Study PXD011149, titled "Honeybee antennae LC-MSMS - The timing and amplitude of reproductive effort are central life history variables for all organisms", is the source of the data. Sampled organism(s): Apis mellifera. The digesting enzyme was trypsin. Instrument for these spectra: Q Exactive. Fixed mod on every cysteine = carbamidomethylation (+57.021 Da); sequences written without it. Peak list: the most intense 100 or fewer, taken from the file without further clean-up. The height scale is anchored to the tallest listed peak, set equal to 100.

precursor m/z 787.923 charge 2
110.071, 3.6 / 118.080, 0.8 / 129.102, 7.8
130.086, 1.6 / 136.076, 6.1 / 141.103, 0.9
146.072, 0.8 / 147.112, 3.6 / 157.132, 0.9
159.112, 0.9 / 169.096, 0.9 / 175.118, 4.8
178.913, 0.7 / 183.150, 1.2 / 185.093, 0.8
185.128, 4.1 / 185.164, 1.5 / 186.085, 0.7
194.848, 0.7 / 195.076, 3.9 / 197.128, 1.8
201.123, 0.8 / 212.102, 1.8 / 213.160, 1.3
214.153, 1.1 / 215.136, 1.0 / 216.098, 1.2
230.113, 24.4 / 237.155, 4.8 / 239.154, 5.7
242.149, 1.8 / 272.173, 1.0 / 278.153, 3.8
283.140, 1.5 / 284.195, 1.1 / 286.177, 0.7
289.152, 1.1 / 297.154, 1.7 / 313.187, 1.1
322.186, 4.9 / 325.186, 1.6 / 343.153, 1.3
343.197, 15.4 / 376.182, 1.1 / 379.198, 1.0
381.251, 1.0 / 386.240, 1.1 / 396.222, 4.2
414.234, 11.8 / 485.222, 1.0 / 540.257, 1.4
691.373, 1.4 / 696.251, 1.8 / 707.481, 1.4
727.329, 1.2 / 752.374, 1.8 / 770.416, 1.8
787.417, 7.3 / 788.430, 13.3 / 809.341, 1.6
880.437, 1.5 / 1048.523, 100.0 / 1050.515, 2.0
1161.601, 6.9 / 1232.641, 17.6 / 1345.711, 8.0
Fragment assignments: 1048.523 is y9, 230.113 is b2, 1232.641 is y11, 343.197 is b3, 414.234 is b4, 1161.601 is y10, 322.186 is y2, 175.118 is y1, 396.222 is b4-H2O, 185.128 is int. IA, 212.102 is b2-H2O, 242.149 is int. QI, 752.374 is y6, 297.154 is int. PAQ, 325.186 is b3-H2O, 880.437 is y7, 386.240 is a4, 214.153 is int. QI-CO, 313.187 is int. QIA, 157.132 is int. IA-CO, 169.096 is int. PA, 141.103 is int. PA-CO, 186.085 is int. QG
Peptide call: TQIAIPAQGMIEFR
Assignment confidence: near certain, 99%
Mods: none
Chemical formula: C70H115N19O20S
Explained intensity: 66%
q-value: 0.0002
Organism: Apis mellifera
Precursor neutral mass: 1573.831 Da
Order taken from the database: T1-Q2, P6-A7, G9-E12